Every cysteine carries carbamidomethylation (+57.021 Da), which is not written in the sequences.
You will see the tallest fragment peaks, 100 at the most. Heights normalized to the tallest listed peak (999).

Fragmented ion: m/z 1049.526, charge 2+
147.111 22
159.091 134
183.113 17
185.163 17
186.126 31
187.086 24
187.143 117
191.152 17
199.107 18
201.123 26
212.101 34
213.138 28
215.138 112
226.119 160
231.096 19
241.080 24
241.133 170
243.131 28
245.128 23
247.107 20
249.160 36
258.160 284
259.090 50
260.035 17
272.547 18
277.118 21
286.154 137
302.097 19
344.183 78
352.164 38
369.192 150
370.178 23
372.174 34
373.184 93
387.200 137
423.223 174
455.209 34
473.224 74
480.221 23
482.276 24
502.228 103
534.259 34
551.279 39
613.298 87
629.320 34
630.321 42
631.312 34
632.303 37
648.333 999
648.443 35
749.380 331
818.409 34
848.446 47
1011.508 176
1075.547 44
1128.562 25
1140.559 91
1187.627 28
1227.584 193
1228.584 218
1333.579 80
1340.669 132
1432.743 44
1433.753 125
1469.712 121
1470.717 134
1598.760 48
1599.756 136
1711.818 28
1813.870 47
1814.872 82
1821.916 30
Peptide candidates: {"WVTLEELSEYVTPQFEK": 0.99}
Source protein: Large ribosomal subunit protein mL46 (MEDL_8385, A0A8S3QBV8); Position in protein: 252-268; Order taken from the database: W1-V2, F15-E16
Ions assigned: 147.111 [y1]; 159.091 [imm(W)]; 183.113 [VT-18 internal]; 187.143 [TL-28 internal]; 199.107 [TP internal]; 201.123 [VT internal]; 215.138 [TL internal]; 226.119 [PQ internal]; 231.096 [EE-28 internal]; 241.080 [EE-18 internal]; 243.131 [LE internal]; 258.160 [a2]; 259.090 [EE internal]; 277.118 [FE internal]; 286.154 [b2]; 344.183 [TLE internal]; 369.192 [b3-18]; 372.174 [LEE internal]; 373.184 [PQF internal]; 387.200 [b3]; 423.223 [y3]; 473.224 [TLEE internal]; 482.276 [b4-18]; 502.228 [PQFE internal]; 534.259 [y4-17]; 551.279 [y4]; 629.320 [b5]; 630.321 [y5-18]; 631.312 [y5-17]; 648.333 [y5]; 749.380 [y6]; 848.446 [y7]; 1011.508 [y8]; 1140.559 [y9]; 1227.584 [y10]; 1228.584 [y10 isotope]; 1340.669 [y11]; 1469.712 [y12]; 1470.717 [y12 isotope]; 1598.760 [y13]; 1711.818 [y14]

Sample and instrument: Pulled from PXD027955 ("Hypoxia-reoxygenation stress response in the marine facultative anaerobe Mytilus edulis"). Taxonomy: Mytilus edulis. Sample conditions: material: digestive gland mitochondria; extract: phosphoprotein enrichment; treatment: hypoxia-reoxygenation (10 min anoxia, 15 min reoxygenation). Digestion was done with trypsin. MS/MS acquired on Q Exactive.